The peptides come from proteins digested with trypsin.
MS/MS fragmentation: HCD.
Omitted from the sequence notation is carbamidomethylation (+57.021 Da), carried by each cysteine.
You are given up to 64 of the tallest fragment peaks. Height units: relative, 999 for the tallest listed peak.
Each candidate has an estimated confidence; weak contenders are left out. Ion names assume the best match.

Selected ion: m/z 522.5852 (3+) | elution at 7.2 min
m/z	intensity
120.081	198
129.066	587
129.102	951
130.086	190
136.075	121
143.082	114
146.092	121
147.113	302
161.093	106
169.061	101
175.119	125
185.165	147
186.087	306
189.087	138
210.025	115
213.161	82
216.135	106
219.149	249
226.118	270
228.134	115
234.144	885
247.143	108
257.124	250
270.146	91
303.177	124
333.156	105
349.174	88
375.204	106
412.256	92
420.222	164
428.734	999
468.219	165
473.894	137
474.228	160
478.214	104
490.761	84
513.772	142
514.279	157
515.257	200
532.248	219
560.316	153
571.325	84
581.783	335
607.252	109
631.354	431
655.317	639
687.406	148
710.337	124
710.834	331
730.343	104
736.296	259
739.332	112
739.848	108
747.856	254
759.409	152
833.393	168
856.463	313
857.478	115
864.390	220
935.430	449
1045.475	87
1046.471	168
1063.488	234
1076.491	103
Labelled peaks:
147.11	y1+
234.14	y2+
349.17	y3+
478.21	y4+
607.25	y5+
736.30	y6+
864.39	y7+
935.43	y8+
468.22	y8++
1063.49	y9+
532.25	y9++
581.78	y10++
655.32	y11++
747.86	y13++
129.07	b2+
257.12	b3+
129.10	y1-H2O+
130.09	y1-NH3+
216.14	y2-H2O+
1045.48	y9-H2O+
1046.47	y9-NH3+
710.83	y12-NH3++
186.09	int(GQ)
219.15	int(FV-CO)
228.13	int(VQ)
247.14	int(FV)
333.16	int(GQF)
375.20	int(QFV)
120.08	F immonium
Peptide: AGQFVQAKEEEDSK
Confidence: 0.99
Competing matches: nothing close
Formula: C66H104N18O26; Mass error: -2.0 ppm; Matched intensity: 58%; Cleavages seen: 13 of 13; Precursor neutral mass: 1564.734 Da